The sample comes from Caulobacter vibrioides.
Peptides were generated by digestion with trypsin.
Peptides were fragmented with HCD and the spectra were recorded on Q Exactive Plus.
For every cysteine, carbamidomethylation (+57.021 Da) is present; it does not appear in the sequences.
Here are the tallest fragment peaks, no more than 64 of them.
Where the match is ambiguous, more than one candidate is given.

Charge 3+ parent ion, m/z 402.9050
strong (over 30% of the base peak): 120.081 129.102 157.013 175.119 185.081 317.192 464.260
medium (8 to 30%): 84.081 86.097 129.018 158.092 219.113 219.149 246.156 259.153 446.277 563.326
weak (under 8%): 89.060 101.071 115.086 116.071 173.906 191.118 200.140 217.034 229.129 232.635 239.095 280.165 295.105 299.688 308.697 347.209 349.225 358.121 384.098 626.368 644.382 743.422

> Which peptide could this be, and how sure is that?
AKFVPTVFAAR [0.99]

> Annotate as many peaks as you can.
175.119 [y1], 246.156 [y2], 317.192 [y3], 464.260 [y4], 232.635 [y4++], 563.326 [y5], 200.140 [b2], 347.209 [b3], 446.277 [b4], 644.382 [b6], 158.092 [y1-NH3], 229.129 [y2-NH3], 743.422 [y7-H2O], 626.368 [b6-H2O], 191.118 [internal FA-CO], 219.113 [internal FA], 84.081 [imm K-NH3], 120.081 [imm F]